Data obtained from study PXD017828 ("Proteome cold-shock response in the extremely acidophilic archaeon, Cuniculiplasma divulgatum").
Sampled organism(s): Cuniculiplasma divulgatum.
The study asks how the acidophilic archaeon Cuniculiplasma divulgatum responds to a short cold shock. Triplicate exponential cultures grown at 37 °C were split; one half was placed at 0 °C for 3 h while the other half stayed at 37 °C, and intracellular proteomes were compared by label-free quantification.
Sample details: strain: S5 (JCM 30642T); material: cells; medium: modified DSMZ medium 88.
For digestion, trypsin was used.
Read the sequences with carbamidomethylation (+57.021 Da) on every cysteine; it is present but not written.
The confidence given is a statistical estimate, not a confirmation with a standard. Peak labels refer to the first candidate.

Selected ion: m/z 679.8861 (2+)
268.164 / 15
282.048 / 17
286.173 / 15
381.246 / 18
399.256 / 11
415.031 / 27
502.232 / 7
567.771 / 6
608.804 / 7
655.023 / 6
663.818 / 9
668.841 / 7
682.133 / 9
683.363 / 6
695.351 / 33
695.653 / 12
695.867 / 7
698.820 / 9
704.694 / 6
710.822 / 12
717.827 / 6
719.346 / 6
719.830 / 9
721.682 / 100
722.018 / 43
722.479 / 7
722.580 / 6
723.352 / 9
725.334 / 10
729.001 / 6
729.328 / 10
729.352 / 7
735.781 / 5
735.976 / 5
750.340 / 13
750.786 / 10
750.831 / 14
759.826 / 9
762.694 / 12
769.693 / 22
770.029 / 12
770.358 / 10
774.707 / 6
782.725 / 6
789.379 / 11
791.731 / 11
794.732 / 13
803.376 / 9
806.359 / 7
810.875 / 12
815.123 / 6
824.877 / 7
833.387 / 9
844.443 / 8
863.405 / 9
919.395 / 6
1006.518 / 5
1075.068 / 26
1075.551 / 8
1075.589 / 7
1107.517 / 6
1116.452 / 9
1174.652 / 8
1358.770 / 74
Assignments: 1174.652 = y10; 286.173 = b3 +ALT; 399.256 = b4 +I; 268.164 = b3-H2O; 381.246 = b4-H2O; 1358.770 = precursor
Candidate: ALTIPEIDFIAR - 0.90
Chemical formula: C63H103N15O18 | Error: -2.1 ppm | Share of listed intensity explained: 17% | Protein's organism: Cuniculiplasma divulgatum | Neutral mass: 1357.758 Da | Order taken from the database: A1-L2, P5-R12